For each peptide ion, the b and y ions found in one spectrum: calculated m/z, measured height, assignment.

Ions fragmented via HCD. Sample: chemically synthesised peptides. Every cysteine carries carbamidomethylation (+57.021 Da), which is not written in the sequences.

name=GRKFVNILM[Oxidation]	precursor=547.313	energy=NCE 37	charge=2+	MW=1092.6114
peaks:
166.053=1.00 = y1
214.130=0.02 = b2
279.137=0.28 = y2
294.684=0.01 = b5^2
342.225=0.03 = b3
351.706=0.05 = b6^2
408.248=0.17 = b7^2
464.790=0.02 = b8^2
489.293=0.05 = b4
518.802=0.03 = y8^2
588.362=0.14 = b5
702.405=0.45 = b6
815.489=0.32 = b7
928.573=0.13 = b8
//

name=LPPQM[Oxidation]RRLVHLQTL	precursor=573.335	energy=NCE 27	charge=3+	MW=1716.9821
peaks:
132.102=0.23 = y1
211.144=0.19 = b2
233.150=0.61 = y2
361.208=0.06 = y3
622.856=0.55 = b10^2
679.398=0.76 = b11^2
743.427=1.00 = b12^2
754.430=0.58 = y12^2
793.951=0.17 = b13^2
802.956=0.29 = y13^2
//

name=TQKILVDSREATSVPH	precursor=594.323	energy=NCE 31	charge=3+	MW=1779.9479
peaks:
156.077=0.53 = y1
230.114=0.41 = b2
253.130=1.00 = y2
358.208=0.08 = b3
439.230=0.03 = y4
471.293=0.20 = b4
492.249=0.47 = y9^2
549.762=0.05 = y10^2
584.377=0.05 = b5
599.297=0.09 = y11^2
655.839=0.33 = y12^2
683.445=0.04 = b6
712.381=0.29 = y13^2
715.386=0.13 = b13^2
740.357=0.08 = y7
764.920=0.08 = b14^2
776.428=0.34 = y14^2
798.472=0.09 = b7
//